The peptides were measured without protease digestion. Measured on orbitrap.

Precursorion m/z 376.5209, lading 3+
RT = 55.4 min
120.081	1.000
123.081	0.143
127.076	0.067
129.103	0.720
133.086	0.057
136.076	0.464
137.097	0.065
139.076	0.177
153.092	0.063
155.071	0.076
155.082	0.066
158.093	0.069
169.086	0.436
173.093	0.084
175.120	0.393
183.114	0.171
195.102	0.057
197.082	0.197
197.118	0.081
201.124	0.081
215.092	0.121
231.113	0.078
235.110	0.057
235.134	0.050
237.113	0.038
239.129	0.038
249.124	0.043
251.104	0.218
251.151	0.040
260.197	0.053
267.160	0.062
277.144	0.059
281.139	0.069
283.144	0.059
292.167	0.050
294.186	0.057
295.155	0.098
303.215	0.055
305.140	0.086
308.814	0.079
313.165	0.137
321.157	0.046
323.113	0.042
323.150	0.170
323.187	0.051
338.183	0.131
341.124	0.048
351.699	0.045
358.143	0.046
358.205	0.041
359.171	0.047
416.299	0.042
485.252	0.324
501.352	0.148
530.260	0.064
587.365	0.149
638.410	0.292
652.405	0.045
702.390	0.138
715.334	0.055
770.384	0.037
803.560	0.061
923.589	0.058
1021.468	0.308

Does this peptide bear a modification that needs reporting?
None.

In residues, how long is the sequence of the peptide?
Residue count: 9.

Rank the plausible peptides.
1. DYFDGNLKR, probability 99%

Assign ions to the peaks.
120.081 is imm(F), 136.076 is imm(Y), 158.093 is y1-NH3, 175.120 is y1, 251.104 is a2, 294.186 is y5++, 303.215 is y2, 351.699 is y6++, 416.299 is y3, 587.365 is y5, 702.390 is y6

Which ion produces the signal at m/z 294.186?
For m/z 294.186, the assignment is y5++: the last 5 residues (GNLKR), charge 2+.